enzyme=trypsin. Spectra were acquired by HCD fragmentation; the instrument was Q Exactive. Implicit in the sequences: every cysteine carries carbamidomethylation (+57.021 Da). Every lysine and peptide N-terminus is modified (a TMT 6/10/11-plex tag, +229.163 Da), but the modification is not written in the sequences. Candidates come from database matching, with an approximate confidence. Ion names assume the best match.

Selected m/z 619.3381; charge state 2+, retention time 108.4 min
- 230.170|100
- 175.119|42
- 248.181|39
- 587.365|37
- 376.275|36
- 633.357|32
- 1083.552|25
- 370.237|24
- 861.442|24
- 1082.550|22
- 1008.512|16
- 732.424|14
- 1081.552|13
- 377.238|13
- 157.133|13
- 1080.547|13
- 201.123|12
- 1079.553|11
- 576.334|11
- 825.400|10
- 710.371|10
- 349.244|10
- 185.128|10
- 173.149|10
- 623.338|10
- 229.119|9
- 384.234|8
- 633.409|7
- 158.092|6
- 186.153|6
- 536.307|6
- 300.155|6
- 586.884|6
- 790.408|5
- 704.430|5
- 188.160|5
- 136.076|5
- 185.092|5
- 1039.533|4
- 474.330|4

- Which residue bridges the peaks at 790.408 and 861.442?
  The distance between the peaks is 71.034, which fits the residue mass of alanine (A), 71.037.

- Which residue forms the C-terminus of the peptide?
  Arginine, written R.

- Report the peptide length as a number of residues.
  Its length is 10 residues.

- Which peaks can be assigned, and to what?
  175.119 y1 +R, 790.408 y8, 861.442 y9 +A, 377.238 b1 +F, 576.334 b4 +AGA, 633.357 b5 +G, 732.424 b6 +V, 158.092 y1-NH3, 349.244 a1, 704.430 a6, 230.170 cleaved tag

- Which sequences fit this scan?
  FAGAGVTTER
Certainty: 0.99
Alternative assignments: none close

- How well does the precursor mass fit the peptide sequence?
  m/z calculated: 619.3405. Resulting error: -4.0 ppm.